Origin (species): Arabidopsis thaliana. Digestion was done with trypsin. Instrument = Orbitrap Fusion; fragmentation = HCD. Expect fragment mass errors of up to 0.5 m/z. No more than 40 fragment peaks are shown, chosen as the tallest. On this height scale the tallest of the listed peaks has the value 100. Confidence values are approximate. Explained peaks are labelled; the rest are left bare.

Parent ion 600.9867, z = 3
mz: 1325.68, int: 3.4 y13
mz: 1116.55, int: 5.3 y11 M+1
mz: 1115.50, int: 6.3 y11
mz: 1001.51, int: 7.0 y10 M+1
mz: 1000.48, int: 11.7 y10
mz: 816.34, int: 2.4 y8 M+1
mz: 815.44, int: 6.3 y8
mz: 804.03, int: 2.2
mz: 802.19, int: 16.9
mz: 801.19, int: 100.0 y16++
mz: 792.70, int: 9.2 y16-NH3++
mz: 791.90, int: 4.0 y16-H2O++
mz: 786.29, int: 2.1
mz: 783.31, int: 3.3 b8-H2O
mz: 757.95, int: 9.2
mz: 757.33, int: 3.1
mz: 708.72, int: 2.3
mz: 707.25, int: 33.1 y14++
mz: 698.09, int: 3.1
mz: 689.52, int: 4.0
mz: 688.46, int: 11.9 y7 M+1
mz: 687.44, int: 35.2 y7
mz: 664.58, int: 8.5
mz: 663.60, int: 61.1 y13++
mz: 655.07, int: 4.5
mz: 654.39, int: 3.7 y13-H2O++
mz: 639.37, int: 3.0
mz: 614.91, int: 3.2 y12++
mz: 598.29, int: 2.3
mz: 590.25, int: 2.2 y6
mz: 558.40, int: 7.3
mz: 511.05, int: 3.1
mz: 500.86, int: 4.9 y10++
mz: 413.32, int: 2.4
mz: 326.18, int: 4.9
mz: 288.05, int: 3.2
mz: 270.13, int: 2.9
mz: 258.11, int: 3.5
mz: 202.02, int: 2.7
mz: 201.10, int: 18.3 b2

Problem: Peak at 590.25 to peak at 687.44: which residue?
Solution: The interval measures 97.19 and matches proline (P), residue mass 97.05.

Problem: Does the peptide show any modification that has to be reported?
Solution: No, none to report.

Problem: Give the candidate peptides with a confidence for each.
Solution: {"TVSTSPIDGQKPGTSGLR": "99%"}

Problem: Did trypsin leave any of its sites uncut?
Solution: Missed sites: 0.

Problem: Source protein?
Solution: Probable phosphoglucomutase, cytoplasmic 1 (At1g23190, O49299), residues 7 to 24 (other genes whose proteins hold it: 3).

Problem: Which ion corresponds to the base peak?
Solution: The m/z 801.19 peak is y16++, meaning the last 16 residues (STSPIDGQKPGTSGLR), charge 2+.

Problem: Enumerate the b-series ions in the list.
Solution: b2.